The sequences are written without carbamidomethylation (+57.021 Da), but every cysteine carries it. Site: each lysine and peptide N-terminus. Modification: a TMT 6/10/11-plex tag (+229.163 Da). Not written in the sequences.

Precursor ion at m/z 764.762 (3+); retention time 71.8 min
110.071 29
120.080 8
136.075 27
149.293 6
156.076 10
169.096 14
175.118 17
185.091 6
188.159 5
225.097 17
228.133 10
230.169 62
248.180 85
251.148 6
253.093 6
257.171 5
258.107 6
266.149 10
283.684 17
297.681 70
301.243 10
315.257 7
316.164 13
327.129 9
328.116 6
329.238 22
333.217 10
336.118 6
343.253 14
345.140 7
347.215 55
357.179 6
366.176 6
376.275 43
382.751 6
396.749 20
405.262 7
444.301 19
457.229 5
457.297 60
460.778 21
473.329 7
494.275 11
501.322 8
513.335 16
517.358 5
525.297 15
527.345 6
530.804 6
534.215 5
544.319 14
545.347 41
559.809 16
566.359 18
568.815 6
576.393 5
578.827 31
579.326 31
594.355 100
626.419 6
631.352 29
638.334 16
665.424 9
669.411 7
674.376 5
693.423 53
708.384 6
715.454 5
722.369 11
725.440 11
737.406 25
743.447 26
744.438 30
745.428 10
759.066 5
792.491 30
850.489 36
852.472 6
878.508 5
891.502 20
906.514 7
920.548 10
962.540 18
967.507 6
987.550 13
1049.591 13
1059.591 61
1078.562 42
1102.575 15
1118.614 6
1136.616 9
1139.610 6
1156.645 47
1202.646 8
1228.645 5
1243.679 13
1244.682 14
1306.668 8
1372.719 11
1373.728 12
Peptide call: VQHVVQESPPAFLSGLAQR (0.99)
Modifications: only the fixed ones; Elemental formula: C100[13C]4H167N28[15N]O29; Theoretical neutral mass: 2291.2589 Da; Bond coverage: 15 of 18; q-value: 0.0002; Residues the ladder does not order: G15-Q18
Marked peaks:
| m/z | ion |
|---|---|
| 110.071 | immonium H |
| 120.080 | immonium F |
| 169.096 | internal PA |
| 175.118 | y1 |
| 185.091 | internal SP |
| 228.133 | internal VQ |
| 230.169 | tag ion |
| 258.107 | internal QE |
| 266.149 | internal PPA |
| 297.681 | b3++ |
| 301.243 | a1 |
| 316.164 | internal PAF |
| 327.129 | internal QES-H2O |
| 329.238 | b1 |
| 345.140 | internal QES |
| 347.215 | b4++ |
| 396.749 | b5++ |
| 457.297 | b2 |
| 460.778 | b6++ |
| 525.297 | b7++ |
| 544.319 | y5 |
| 559.809 | b8-H2O++ |
| 566.359 | a3 |
| 568.815 | b8++ |
| 578.827 | y11++ |
| 579.326 | y11++ iso1 |
| 594.355 | b3 |
| 631.352 | y6 |
| 665.424 | a4 |
| 693.423 | b4 |
| 744.438 | y7 |
| 792.491 | b5 |
| 891.502 | y8 |
| 920.548 | b6 |
| 962.540 | y9 |
| 1049.591 | b7 |
| 1059.591 | y10 |
| 1118.614 | b8-H2O |
| 1136.616 | b8 |
| 1139.610 | y11-NH3 |
| 1156.645 | y11 |
| 1243.679 | y12 |
| 1244.682 | y12 iso1 |
| 1372.719 | y13 |
| 1373.728 | y13 iso1 |

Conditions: The study's record names Homo sapiens and Mus musculus. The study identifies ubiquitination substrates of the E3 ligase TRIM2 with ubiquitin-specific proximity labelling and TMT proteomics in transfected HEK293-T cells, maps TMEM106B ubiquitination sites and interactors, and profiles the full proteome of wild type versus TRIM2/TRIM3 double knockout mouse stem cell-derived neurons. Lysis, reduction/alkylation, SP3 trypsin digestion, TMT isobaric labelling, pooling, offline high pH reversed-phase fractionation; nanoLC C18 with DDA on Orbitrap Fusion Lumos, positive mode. Proteolysis was carried out with trypsin. Dissociation method: HCD.